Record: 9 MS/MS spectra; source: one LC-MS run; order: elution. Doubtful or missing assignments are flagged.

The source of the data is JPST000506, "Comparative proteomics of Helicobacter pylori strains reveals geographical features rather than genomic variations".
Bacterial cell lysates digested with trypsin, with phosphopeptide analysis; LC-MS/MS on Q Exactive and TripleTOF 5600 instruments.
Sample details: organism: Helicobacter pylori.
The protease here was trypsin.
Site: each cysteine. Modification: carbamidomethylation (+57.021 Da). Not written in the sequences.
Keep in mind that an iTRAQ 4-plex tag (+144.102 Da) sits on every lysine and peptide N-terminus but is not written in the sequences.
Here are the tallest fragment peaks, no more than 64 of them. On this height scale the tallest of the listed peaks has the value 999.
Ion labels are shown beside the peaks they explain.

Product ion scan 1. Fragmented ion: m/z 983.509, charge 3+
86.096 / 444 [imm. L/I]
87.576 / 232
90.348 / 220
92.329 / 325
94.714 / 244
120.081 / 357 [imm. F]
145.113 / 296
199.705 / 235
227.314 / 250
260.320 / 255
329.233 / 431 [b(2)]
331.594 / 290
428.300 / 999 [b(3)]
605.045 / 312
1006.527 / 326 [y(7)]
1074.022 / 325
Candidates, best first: {"IAVLITDEFEDSEFTSPADEFRK with an M+1 precursor": "40%"}

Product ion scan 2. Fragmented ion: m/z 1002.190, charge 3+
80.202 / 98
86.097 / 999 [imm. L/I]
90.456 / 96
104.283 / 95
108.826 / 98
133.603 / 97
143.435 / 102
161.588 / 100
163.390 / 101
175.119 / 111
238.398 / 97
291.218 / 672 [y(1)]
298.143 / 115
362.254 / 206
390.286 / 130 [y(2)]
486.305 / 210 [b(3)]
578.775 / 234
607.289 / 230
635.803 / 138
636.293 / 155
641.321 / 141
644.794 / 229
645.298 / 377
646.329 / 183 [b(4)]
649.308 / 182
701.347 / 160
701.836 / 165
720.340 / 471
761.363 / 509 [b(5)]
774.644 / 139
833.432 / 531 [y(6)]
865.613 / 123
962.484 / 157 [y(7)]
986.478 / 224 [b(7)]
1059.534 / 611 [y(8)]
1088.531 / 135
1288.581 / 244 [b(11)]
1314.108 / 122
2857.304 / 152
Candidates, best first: {"DLLCDPQTSGGLLLAVM[+15.9949]PEAENEVK with an M+1 precursor": "90%"}
Residues the ladder does not order: D1-L3, P6-Q7, T8-G11, L12-M17, A20-E23

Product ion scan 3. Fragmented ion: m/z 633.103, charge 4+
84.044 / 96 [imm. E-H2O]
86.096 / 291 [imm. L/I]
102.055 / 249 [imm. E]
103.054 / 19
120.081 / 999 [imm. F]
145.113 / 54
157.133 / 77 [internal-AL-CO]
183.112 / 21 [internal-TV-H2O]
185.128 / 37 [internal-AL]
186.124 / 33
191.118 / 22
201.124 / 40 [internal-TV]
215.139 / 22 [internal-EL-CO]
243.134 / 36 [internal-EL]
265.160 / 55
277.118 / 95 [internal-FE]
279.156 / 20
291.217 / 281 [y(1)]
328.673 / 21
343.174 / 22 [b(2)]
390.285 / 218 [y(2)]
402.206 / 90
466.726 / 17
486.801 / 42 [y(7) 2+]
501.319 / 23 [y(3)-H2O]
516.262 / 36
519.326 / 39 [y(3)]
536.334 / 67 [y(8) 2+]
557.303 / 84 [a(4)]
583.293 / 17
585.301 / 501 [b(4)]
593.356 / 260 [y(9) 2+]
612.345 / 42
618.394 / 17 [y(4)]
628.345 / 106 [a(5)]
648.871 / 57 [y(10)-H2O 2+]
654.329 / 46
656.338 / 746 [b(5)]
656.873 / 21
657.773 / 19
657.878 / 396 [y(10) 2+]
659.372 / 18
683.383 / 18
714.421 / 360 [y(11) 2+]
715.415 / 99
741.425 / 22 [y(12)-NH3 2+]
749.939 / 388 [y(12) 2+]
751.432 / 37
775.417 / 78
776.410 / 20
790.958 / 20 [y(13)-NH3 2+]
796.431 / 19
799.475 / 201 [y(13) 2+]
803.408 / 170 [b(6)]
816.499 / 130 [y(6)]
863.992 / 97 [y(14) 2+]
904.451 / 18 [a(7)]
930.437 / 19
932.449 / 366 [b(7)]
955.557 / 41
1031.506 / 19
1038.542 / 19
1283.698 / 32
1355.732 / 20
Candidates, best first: {"S[-18.0106]ELEAFEVALENVRPTVEVK": "75%", "SE[-18.0106]LEAFEVALENVRPTVEVK": "10%"}
These differ only in where the modification sits.

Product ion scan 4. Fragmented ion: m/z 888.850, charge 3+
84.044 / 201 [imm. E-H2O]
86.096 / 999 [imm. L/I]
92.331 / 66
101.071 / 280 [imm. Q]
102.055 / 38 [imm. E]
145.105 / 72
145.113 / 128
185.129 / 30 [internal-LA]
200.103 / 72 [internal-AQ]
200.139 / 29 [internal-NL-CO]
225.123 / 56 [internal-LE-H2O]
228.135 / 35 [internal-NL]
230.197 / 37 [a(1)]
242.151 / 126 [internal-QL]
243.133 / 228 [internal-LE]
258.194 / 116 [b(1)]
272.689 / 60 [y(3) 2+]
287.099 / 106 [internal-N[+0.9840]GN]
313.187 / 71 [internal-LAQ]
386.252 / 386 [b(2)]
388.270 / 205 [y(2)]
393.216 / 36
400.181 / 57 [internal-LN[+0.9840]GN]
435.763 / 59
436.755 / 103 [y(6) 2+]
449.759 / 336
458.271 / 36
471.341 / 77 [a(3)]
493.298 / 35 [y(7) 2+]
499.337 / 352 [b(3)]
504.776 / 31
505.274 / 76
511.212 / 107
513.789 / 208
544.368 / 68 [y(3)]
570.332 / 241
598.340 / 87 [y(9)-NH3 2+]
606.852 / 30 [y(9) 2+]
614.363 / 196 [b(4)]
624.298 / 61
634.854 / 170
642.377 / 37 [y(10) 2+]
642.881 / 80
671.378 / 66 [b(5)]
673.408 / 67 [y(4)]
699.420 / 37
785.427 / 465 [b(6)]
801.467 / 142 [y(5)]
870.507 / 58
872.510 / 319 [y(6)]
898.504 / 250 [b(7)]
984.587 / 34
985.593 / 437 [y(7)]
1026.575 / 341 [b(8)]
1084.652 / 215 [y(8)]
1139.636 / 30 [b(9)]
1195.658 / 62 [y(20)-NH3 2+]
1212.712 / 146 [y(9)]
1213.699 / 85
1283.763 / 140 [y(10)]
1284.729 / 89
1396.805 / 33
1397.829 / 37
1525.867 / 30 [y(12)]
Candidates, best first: {"LQLN[+0.9840]GNLQLELAQVLAQERPK": "99%"}
Residues the ladder does not order: E10-L11, P20-K21

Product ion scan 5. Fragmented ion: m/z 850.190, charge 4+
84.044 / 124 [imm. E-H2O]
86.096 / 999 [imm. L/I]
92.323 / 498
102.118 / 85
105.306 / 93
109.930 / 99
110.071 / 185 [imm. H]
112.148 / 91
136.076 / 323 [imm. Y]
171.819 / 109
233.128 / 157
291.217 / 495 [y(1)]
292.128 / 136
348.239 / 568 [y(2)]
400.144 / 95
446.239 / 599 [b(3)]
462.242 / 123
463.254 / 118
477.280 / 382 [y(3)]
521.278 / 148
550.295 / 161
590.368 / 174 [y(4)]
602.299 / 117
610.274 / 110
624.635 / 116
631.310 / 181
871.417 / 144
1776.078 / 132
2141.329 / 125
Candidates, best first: {"SVDPNTASPYASYLQYGHIAGIDEILEGK with an M+1 precursor": "55%"}

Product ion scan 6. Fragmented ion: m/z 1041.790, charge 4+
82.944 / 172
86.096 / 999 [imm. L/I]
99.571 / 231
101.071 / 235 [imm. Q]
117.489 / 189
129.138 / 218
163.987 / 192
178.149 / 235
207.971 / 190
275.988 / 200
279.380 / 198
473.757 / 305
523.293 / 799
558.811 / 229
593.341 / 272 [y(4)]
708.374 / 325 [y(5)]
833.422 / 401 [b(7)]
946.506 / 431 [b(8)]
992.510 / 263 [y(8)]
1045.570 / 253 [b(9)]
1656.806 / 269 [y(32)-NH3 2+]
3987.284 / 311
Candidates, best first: {"FAGDLGQLVAGQIM[+15.9949]QSPAGQTQQGQALAATANGIDSNTK with an M+2 precursor": "50%"}

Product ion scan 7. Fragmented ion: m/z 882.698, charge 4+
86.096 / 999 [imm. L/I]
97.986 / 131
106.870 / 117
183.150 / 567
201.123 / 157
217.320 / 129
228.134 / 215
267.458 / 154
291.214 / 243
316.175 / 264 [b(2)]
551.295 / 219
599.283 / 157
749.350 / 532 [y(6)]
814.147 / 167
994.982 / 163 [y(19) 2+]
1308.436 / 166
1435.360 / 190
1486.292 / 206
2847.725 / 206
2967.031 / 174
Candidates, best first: {"GNPGFSGLNLNIPILSSLGSSAPSESHPSDFQR with an M+1 precursor": "40%", "GNPGFSGLNLN[+0.9840]IPILSSLGSSAPSESHPSDFQR": "15%", "DLHMMKYPPSATTLHFEFYADPGAEVK": "10%"}

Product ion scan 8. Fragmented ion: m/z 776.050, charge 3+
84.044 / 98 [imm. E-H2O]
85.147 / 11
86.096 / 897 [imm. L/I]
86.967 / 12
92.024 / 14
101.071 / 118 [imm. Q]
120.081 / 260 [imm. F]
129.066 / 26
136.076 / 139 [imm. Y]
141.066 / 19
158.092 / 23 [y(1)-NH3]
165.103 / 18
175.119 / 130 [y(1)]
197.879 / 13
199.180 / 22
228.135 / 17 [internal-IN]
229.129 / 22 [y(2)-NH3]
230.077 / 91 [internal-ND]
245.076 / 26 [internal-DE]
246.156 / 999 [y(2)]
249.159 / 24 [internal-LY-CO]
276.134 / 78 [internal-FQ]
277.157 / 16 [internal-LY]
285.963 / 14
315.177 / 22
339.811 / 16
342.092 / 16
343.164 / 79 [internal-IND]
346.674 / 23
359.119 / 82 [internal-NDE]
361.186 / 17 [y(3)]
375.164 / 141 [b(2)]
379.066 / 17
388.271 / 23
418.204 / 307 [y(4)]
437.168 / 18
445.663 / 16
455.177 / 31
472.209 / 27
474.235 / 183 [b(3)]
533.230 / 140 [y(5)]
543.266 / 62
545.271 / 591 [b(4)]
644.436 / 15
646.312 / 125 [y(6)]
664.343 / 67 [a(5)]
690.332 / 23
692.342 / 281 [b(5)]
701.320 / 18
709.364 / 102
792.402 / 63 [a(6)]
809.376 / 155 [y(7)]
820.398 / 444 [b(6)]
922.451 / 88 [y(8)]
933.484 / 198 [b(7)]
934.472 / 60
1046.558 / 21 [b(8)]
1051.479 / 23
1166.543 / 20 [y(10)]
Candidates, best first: {"DDVAFQIINDELYLDGN[+0.9840]AR": "99%"}
Residues the ladder does not order: D1-D2, D10-E11

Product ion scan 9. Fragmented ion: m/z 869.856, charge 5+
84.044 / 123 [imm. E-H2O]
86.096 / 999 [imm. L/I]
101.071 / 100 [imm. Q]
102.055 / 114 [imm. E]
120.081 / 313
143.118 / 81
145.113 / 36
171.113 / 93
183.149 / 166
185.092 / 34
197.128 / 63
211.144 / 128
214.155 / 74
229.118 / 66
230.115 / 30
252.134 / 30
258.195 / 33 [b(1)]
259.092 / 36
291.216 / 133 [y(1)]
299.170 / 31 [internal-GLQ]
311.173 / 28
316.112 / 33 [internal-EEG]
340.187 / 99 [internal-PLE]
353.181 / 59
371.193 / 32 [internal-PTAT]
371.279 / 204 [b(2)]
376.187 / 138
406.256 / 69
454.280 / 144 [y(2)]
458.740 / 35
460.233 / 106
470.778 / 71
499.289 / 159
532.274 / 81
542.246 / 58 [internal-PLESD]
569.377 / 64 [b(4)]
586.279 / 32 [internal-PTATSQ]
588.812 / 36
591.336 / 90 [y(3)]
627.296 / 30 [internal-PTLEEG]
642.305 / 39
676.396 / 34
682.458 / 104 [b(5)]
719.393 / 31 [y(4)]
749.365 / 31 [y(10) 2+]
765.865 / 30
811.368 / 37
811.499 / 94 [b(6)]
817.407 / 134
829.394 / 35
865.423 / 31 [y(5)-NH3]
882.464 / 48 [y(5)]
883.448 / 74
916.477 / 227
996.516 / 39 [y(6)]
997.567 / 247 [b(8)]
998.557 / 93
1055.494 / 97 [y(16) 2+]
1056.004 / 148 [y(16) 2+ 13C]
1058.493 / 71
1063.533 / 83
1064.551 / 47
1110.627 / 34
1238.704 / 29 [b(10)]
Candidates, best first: {"IIPTLEEGLQLPSPTATSQLPLESDAVECLNYQHYK with an M+2 precursor": "85%"}
Residues the ladder does not order: P3-T4, E7-G8, L9-Q10, L11-L20, P21-A26, V27-L30